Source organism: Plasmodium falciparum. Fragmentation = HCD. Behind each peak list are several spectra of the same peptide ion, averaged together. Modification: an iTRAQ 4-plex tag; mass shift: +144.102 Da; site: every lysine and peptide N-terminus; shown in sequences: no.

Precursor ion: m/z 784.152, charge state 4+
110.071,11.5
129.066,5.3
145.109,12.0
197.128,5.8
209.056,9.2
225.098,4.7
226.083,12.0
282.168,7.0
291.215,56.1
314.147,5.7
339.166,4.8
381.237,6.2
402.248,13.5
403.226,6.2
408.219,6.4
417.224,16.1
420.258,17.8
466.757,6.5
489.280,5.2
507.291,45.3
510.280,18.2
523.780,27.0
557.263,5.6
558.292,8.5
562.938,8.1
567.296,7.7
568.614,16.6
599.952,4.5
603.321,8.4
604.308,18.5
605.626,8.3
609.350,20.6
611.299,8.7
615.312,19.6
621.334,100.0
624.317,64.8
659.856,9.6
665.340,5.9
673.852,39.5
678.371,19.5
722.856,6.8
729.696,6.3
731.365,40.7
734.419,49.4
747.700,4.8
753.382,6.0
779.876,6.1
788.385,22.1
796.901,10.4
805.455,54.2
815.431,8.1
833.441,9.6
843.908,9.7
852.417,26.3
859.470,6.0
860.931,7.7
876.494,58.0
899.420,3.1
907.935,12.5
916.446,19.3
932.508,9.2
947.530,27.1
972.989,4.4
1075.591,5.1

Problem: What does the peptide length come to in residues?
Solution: A total of 26 residues.

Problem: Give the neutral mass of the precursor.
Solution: Take the m/z, subtract 1.00728, multiply what remains by 4, and you get 3132.579 Da.

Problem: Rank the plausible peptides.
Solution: HVEVSHVNSNVDNQQLNQAAAINSEK
How sure: 99%
Alternatives: none in contention

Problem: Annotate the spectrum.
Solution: y1 (291.215) | y2 (420.258) | y3 (507.291) | y4 (621.334) | y5 (734.419) | y6 (805.455) | y7 (876.494) | y8 (947.530) | y9 (1075.591) | b1 (282.168) | b2 (381.237) | b3 (510.280) | b4 (609.350) | b6 (833.441) | b6++ (417.224) | b7 (932.508) | b7++ (466.757) | b8++ (523.780) | b9++ (567.296) | b10++ (624.317) | b11++ (673.852) | b12++ (731.365) | b13++ (788.385) | b14++ (852.417) | b14+++ (568.614) | b15++ (916.446) | b15+++ (611.299) | b16++ (972.989) | b18+++ (729.696) | y2-H2O (402.248) | y3-H2O (489.280) | y4-H2O (603.321) | y4-NH3 (604.308) | y7-NH3 (859.470) | b5-H2O (678.371) | b6-H2O (815.431) | b6-H2O++ (408.219) | b9-H2O++ (558.292) | b10-H2O++ (615.312) | b11-NH3++ (665.340) | b12-NH3++ (722.856) | b14-NH3++ (843.908) | b15-NH3++ (907.935) | internal SH (225.098) | internal NQA (314.147) | imm(H) (110.071) | whole tag (145.109)

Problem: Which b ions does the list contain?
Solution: b1, b2, b3, b4, b6, b7, b8, b9, b10, b11, b12, b13, b14, b15, b16 and b18.

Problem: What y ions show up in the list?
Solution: y1, y2, y3, y4, y5, y6, y7, y8 and y9.